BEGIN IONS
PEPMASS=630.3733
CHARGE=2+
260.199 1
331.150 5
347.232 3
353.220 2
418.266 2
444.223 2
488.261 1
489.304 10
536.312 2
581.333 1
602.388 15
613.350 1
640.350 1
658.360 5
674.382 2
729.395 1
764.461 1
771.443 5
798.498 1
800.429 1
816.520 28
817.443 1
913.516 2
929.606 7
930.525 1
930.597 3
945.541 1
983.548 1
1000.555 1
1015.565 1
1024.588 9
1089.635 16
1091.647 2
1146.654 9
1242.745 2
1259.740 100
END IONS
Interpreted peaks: 1259.740 parent; 816.520 y7; 1089.635 y9; 602.388 y6; 489.304 y5; 1146.654 y10; 929.606 y8; 658.360 b5; 771.443 b6; 347.232 y3; 913.516 b8; 418.266 y4; 444.223 b4; 536.312 y9-H2O²⁺; 640.350 b5-H2O; 1000.555 b9; 260.199 y2
Rank 1: LGC(+57.02)IK(+86.04)IAASLK
Assignment confidence: 90%
Also possible: none in contention
Molecular formula: C56H102N14O16S
Mass error: +0.1 ppm
Matched intensity: 84%
Bonds covered: 9 of 10
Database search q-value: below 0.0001
Species: Mus musculus
Observed mass: 1258.732 Da

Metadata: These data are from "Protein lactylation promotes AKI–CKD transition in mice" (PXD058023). The sample comes from Mus musculus. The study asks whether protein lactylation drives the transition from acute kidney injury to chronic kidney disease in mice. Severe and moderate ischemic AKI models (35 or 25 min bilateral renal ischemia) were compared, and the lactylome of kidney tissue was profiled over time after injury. Proteins were proteolysed with trypsin. MS/MS acquired on timsTOF Pro. These are deconvoluted peaks, so an ion of higher charge, the precursor included, can appear at its 1+ m/z.